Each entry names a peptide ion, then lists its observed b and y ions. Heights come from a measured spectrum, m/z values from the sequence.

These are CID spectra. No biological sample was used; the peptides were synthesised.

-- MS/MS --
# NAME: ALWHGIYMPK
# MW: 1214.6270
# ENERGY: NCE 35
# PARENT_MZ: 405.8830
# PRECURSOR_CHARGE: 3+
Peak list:
1. 516.2602 = 100 [y8++]
2. 185.1284 = 12 [b2+]
3. 572.8022 = 11 [y9++]
4. 538.2694 = 4 [y4+]
5. 508.2667 = 2 [b4+]
6. 708.3749 = 2 [y6+]
7. 423.2206 = 2 [y7++]
8. 339.6897 = 2 [b6++]
9. 375.2061 = 1 [y3+]
10. 565.2881 = 1 [b5+]
11. 244.1656 = 1 [y2+]
12. 269.6383 = 1 [y4++]
13. 678.3722 = 1 [b6+]
14. 486.7416 = 1 [b8++]
15. 371.2078 = 1 [b3+]
16. 421.2214 = 1 [b7++]
17. 354.6911 = 1 [y6++]
18. 535.2680 = 1 [b9++]
19. 254.6370 = 1 [b4++]
20. 845.4338 = 1 [y7+]
21. 147.1128 = 1 [y1+]
22. 651.3535 = 1 [y5+]
23. 972.4760 = 1 [b8+]
24. 841.4355 = 1 [b7+]
25. 283.1477 = 1 [b5++]
26. 188.1067 = 1 [y3++]

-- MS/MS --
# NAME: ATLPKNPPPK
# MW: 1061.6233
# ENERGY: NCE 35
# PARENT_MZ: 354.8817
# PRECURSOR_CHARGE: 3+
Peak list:
1. 389.2345 = 100 [y7++]
2. 445.7766 = 100 [y8++]
3. 219.6392 = 24 [y4++]
4. 173.0921 = 20 [b2+]
5. 496.3004 = 17 [y9++]
6. 438.2711 = 16 [y4+]
7. 341.2183 = 12 [y3+]
8. 276.6606 = 11 [y5++]
9. 625.3668 = 6 [b6+]
10. 458.7662 = 4 [b9++]
11. 511.3239 = 3 [b5+]
12. 313.1870 = 3 [b6++]
13. 410.2398 = 2 [b8++]
14. 286.1761 = 2 [b3+]
15. 147.1128 = 2 [y1+]
16. 244.1656 = 2 [y2+]
17. 552.3140 = 2 [y5+]
18. 256.1656 = 1 [b5++]
19. 171.1128 = 1 [y3++]
20. 383.2289 = 1 [b4+]
21. 361.7134 = 1 [b7++]
22. 680.4090 = 1 [y6+]
23. 777.4617 = 1 [y7+]
24. 819.4723 = 1 [b8+]
25. 722.4196 = 1 [b7+]

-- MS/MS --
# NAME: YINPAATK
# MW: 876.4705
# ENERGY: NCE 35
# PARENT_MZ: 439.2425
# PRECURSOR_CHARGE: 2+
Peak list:
1. 601.3304 = 100 [y6+]
2. 277.1547 = 28 [b2+]
3. 487.2875 = 20 [y5+]
4. 391.1976 = 12 [b3+]
5. 488.2504 = 4 [b4+]
6. 714.4145 = 3 [y7+]
7. 630.3246 = 1 [b6+]
8. 301.1689 = 1 [y6++]
9. 248.1605 = 1 [y2+]
10. 357.7109 = 1 [y7++]
11. 319.1976 = 1 [y3+]
12. 731.3723 = 1 [b7+]
13. 390.2347 = 1 [y4+]
14. 559.2875 = 1 [b5+]
15. 147.1128 = 1 [y1+]
16. 244.1474 = 1 [y5++]

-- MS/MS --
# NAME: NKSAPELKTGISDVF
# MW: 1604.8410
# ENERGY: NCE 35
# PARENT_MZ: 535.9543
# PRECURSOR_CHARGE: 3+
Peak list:
1. 720.8883 = 100 [b14++]
2. 671.3541 = 18 [b13++]
3. 570.3246 = 6 [b11++]
4. 166.0863 = 5 [y1+]
5. 513.7825 = 2 [b10++]
6. 434.7480 = 2 [b8++]
7. 613.8406 = 1 [b12++]
8. 467.2137 = 1 [y4+]
9. 738.3668 = 1 [y7+]
10. 740.3937 = 1 [b7+]
11. 370.7005 = 1 [b7++]
12. 627.3097 = 1 [b6+]
13. 490.2766 = 1 [y9++]
14. 265.1547 = 1 [y2+]
15. 682.3588 = 1 [y13++]
16. 314.1585 = 1 [b6++]
17. 485.2718 = 1 [b9++]
18. 401.2143 = 1 [b4+]
19. 380.1816 = 1 [y3+]
20. 498.2671 = 1 [b5+]
21. 580.2977 = 1 [y5+]
22. 243.1452 = 1 [b2+]
23. 637.3192 = 1 [y6+]
24. 866.4618 = 1 [y8+]
25. 603.3243 = 1 [y11++]
26. 746.4063 = 1 [y14++]
27. 433.7346 = 1 [y8++]
28. 330.1772 = 1 [b3+]
29. 201.1108 = 1 [b4++]
30. 868.4887 = 1 [b8+]
31. 554.7979 = 1 [y10++]